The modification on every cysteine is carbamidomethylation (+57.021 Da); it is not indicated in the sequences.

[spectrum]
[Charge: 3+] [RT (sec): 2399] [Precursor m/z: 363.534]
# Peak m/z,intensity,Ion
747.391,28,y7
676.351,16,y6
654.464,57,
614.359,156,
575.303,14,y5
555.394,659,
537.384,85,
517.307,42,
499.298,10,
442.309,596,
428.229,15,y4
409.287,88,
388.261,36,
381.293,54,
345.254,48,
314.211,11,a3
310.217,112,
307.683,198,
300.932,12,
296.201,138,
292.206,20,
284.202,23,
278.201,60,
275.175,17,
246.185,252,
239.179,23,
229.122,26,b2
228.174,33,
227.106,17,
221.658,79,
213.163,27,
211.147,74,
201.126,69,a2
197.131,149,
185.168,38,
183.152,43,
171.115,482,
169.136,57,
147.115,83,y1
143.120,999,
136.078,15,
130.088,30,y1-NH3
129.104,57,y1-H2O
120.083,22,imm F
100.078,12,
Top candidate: IDIATFSGHK
How sure: probable, 90%
Formula: C49H77N13O15; Calculated monoisotopic mass: 1087.5662 Da; Precursor neutral mass: 1087.580 Da; Residues whose order the peaks leave open: I1-D2, S7-H9
Likely co-fragmented peptide: AVLPVVK, charge 2, m/z 363.26; its peaks: b2 = 171.115 | y2 = 246.185 | b3 = 284.202 | y3 = 345.254 | y4 = 442.309 | y5 = 555.394 | y6 = 654.464

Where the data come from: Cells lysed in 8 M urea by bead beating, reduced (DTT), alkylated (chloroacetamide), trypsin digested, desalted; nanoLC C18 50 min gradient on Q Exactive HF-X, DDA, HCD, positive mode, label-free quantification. Sample details: material: bacterial cells; medium: meat simulation medium; time: exponential growth phase. Protein cleavage by trypsin. Acquisition details: instrument Q Exactive HF-X, fragmentation HCD.